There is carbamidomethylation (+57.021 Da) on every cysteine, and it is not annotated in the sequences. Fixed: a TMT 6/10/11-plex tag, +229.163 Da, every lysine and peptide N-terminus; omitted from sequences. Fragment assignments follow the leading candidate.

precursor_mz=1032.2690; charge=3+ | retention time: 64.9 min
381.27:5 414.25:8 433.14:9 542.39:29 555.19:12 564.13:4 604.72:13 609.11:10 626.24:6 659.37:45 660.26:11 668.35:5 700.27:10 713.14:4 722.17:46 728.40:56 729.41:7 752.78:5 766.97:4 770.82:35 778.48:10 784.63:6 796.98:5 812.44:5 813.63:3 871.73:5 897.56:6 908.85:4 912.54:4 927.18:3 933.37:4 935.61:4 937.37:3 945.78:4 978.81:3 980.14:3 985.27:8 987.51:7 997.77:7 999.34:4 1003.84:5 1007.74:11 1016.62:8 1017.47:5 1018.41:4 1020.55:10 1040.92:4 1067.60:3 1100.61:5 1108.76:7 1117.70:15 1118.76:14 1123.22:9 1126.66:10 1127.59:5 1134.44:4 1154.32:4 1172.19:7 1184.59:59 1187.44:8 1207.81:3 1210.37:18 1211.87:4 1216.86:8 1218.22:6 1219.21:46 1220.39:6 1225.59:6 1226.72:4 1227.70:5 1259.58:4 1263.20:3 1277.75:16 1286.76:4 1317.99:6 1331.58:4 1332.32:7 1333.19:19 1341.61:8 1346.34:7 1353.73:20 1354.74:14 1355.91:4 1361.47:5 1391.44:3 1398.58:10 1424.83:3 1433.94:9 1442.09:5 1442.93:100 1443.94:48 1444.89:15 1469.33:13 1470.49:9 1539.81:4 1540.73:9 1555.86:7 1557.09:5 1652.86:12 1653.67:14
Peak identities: 433.14 is y2, 659.37 is y4, 1016.62 is y5, 1117.70 is y6, 1216.86 is y7, 609.11 is y7^2+, 1442.93 is y9, 722.17 is y9^2+, 1555.86 is y10, 778.48 is y10^2+, 871.73 is y11^2+, 935.61 is y12^2+, 985.27 is y13^2+, 1184.59 is y17^2+, 1341.61 is y19^2+, 414.25 is b2, 542.39 is b3, 728.40 is b4, 912.54 is b6, 1126.66 is b8, 1353.73 is b10, 1539.81 is b11, 770.82 is b11^2+, 1652.86 is b12, 1100.61 is y6-NH3, 1424.83 is y9-H2O, 660.26 is y4 13C, 729.41 is b4 13C, 1017.47 is y5 13C, 1127.59 is b8 13C, 1354.74 is b10 13C, 1443.94 is y9 13C, 1653.67 is b12 13C
Candidate sequences:
#1 ALQWPSLTVQWLPEVTKPEGK, probability 0.99
Modified residues: only the fixed ones
Monoisotopic mass: 3093.7835 Da
Intensity explained: 57%
Bond coverage: 14 of 20
From protein: Histone-binding protein RBBP7 (RBBP7, Q16576)
Location: 38-58
Organism: Homo sapiens

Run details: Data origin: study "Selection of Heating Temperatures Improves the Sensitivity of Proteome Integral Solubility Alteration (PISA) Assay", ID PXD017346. The analysed material came from Homo sapiens. Conditions of this sample: material: cell line lysate. The proteins had been digested by trypsin. Acquired on Orbitrap Fusion with CID. Low-resolution MS/MS; allow 0.5 m/z on fragment masses.